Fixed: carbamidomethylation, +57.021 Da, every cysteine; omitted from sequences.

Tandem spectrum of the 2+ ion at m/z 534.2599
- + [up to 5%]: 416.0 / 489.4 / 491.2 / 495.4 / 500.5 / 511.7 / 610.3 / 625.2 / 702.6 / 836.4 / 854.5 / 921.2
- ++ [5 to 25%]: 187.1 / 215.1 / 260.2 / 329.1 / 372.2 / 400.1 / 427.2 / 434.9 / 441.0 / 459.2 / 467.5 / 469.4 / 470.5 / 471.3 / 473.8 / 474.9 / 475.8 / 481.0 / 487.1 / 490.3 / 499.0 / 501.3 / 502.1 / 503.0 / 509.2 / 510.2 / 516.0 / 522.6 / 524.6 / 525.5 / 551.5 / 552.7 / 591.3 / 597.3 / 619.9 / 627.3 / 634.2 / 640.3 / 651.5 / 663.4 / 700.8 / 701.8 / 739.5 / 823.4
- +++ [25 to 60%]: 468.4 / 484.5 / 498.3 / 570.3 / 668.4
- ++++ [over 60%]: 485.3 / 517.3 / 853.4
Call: DVNAAVGT[Phospho]IK
Reliability: 99%
Close rivals: none
Monoisotopic mass: 1066.5060 Da | Matched intensity: 43% | Neutral mass: 1066.505 Da | Order taken from the database: D1-V2, I9-K10
Peak assignments: 187.1 (a2), 215.1 (b2), 260.2 (y2), 329.1 (b3), 372.2 (a4), 400.1 (b4), 427.2 (y8^2), 471.3 (b5), 485.3 (precursor-H3PO4^2), 498.3 (y4), 525.5 (precursor-H2O^2), 570.3 (b6), 597.3 (y5), 610.3 (b7-NH3), 627.3 (b7), 668.4 (y6), 739.5 (y7), 823.4 (b9-H3PO4), 836.4 (y8-NH3), 853.4 (y8)

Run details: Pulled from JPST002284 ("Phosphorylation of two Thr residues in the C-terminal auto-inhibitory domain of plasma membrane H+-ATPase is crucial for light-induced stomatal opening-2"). Species: Arabidopsis thaliana. Experimental condition: material: guard cell protoplasts; extract: phosphopeptide enrichment (HAMMOC titania). Digested with trypsin. Instrument for these spectra: LTQ Orbitrap. Fragment m/z values are accurate only to about 0.5.